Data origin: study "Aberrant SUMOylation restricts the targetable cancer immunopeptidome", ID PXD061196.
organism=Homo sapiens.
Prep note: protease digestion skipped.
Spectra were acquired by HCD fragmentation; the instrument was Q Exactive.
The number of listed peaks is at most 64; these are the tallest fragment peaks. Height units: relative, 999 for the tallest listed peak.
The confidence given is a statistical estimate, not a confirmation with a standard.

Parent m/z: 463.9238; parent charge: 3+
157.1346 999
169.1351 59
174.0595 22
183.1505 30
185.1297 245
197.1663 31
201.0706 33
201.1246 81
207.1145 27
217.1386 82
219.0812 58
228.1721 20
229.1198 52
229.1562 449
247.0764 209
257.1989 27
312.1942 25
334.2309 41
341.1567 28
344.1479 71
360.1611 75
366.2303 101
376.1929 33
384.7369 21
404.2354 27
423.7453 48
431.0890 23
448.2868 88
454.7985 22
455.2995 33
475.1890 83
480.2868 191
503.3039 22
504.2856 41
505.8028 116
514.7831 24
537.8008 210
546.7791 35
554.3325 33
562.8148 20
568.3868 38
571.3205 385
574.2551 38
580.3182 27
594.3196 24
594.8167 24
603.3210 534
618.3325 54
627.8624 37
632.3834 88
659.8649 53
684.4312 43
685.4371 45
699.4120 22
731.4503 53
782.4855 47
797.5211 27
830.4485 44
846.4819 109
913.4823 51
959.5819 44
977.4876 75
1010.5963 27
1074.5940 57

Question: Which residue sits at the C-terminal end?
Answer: Leucine or isoleucine (L/I).

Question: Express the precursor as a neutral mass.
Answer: Subtract 1.00728 from the m/z and multiply the result by 3: 1388.750 Da.

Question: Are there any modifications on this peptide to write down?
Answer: Yes, it carries oxidation on M10.

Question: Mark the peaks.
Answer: 229.1562 y2 +PL; 376.1929 y3 +M[Oxidation]; 504.2856 y4 +K; 632.3834 y5 +K; 731.4503 y6 +V; 366.2303 y6 2+; 846.4819 y7 +D; 423.7453 y7 2+; 480.2868 y8 2+ +L; 1074.5940 y9 +D; 537.8008 y9 2+; 603.3210 y10 2+ +M; 659.8649 y11 2+ +L; 185.1297 b2 +AL; 312.1942 y3-CH4SO; 568.3868 y5-CH4SO; 334.2309 y6-CH4SO 2+; 782.4855 y7-CH4SO; 448.2868 y8-CH4SO 2+; 1010.5963 y9-CH4SO; 505.8028 y9-CH4SO 2+; 571.3205 y10-CH4SO 2+; 594.3196 y10-H2O 2+; 627.8624 y11-CH4SO 2+; 157.1346 a2; 201.1246 internal DL-CO; 219.0812 internal MD-CO; 228.1721 internal VK; 229.1198 internal DL; 247.0764 internal MD; 257.1989 internal KK; 344.1479 internal DLD; 360.1611 internal LMD; 404.2354 internal KKM[Oxidation]; 475.1890 internal MDLD; 503.3039 internal VKKM[Oxidation]; 594.8167 y10-H2O 2+ isotope

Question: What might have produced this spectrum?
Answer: {"ALMDLDVKKM[Oxidation]PL": "99%"}

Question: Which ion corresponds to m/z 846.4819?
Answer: m/z 846.4819, ion y7, the last 7 residues (DVKKMPL), charge 1+.

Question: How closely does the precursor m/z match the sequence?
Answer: From the calculated m/z, 463.9209, an error of +6.3 ppm follows.

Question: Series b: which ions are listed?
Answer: b2.